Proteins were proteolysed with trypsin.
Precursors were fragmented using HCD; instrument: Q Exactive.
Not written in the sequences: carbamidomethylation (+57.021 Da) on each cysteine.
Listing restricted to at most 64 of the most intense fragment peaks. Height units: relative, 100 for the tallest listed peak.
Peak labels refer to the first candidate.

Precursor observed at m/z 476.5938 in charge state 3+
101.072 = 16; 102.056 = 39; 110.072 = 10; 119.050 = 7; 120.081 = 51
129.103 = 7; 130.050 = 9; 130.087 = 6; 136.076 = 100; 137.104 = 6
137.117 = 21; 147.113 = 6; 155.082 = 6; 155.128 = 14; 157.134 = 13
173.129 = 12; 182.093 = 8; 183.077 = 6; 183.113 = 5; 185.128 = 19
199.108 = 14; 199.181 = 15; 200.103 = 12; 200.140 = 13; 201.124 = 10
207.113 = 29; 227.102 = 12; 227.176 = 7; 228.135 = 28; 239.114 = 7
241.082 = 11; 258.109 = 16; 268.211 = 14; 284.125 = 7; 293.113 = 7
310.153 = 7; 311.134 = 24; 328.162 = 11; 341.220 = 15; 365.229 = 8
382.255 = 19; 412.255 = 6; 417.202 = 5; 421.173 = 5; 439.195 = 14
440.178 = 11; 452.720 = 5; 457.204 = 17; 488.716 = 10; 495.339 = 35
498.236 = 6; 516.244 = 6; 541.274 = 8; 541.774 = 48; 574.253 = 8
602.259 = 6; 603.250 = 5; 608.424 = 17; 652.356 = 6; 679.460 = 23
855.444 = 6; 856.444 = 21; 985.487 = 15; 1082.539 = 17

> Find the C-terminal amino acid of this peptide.
Lysine, i.e. K.

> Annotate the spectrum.
101.072 [a1] | 102.056 [imm E] | 136.076 [imm Y] | 137.117 [y1-H2O] | 155.128 [y1] | 182.093 [b2-H2O] | 183.077 [b2-NH3] | 200.103 [b2] | 268.211 [y2] | 310.153 [b3-H2O] | 311.134 [b3-NH3] | 328.162 [b3] | 341.220 [int(LLN)] | 365.229 [y3-NH3] | 382.255 [y3] | 412.255 [int(ALLN)] | 421.173 [int(QEY)] | 439.195 [b4-H2O] | 440.178 [b4-NH3] | 457.204 [b4] | 495.339 [y4] | 602.259 [b5-H2O] | 608.424 [y5] | 679.460 [y6]

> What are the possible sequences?
QAQEYEALLNIK[Label:13C(6)15N(2)]
Assignment confidence: almost certain, 99%
Other possibilities: nothing close

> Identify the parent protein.
Keratin, type I cytoskeletal 18 (KRT18, P05783, Homo sapiens), residues 359 to 370.

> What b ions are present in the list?
b2, b3 and b4.

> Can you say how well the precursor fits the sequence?
By calculation the m/z is 476.5922, which means an error of +3.4 ppm.